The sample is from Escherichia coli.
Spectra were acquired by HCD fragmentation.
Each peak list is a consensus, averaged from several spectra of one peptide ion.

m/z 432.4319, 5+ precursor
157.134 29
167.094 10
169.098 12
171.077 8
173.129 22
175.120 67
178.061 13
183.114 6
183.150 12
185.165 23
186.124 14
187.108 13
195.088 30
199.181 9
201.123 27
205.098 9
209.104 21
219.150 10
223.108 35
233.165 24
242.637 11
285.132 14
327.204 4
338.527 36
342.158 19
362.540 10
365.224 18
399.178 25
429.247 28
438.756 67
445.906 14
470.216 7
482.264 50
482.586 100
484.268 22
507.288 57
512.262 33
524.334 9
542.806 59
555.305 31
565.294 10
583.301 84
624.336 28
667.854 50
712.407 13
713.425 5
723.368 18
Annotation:
  175.12 y1 +R
  365.22 y6++
  438.76 y7++ +F
  507.29 y8++ +H
  338.53 y8+++
  542.81 y9++ +A
  624.34 y10++ +Y
  667.85 y11++ +S
  195.09 b2 +GH
  342.16 b3 +F
  399.18 b4 +G
  512.26 b5 +L
  583.30 b6 +A
  524.33 y4-NH3
  712.41 y6-NH3
  723.37 y12-NH3++
  565.29 b6-H2O
  167.09 a2
  484.27 a5
  555.31 a6
  205.10 internal-FG
  209.10 internal-AH
  285.13 internal-HF
Sequence: GHFGLALQSYAHFTSPIRR
Est. probability: 99%
Elemental formula: C99H148N30O25 | Calculated mass: 2157.1232 Da | Share of listed intensity explained: 60% | Protein: Ribonuclease R (rnr, P21499) | Protein's organism: Escherichia coli | Order taken from the database: G1-H2, L7-Q8, T14-R18